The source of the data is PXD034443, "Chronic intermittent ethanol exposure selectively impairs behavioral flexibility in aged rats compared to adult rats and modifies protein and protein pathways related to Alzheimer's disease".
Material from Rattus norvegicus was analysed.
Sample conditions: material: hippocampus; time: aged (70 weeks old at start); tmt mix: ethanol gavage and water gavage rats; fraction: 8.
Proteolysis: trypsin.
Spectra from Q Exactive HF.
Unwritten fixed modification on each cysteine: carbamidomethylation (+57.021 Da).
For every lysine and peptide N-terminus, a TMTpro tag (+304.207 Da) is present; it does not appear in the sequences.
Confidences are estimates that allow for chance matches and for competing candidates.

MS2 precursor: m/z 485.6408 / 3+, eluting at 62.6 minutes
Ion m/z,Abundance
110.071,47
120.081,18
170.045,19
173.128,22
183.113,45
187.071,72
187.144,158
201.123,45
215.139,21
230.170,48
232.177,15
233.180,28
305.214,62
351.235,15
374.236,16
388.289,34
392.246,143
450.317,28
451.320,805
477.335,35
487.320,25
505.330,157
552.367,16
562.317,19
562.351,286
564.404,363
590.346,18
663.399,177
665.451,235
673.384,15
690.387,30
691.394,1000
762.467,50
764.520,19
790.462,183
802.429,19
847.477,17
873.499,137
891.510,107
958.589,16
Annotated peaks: {"451.320": "y1", "564.404": "y2", "665.451": "y3", "764.520": "y4", "392.246": "b1", "505.330": "b2", "562.351": "b3", "691.394": "b4", "790.462": "b5", "891.510": "b6", "487.320": "b2-18", "673.384": "b4-18", "873.499": "b6-18", "477.335": "a2", "663.399": "a4", "762.467": "a5", "173.128": "internal VT-28", "183.113": "internal VT-18", "187.071": "internal GE", "187.144": "internal TL-28", "201.123": "internal VT", "215.139": "internal TL", "305.214": "cleaved tag"}
Best hit: SIGEVTLK
ID confidence: near certain
Mods: only the fixed ones
Chemical formula: C53[13C]14H117N11[15N]4O19
Mass error: +0.3 ppm
Intensity explained: 91%
Cleavages seen: 7 of 7
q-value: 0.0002
Order not fixed by the main ion series: none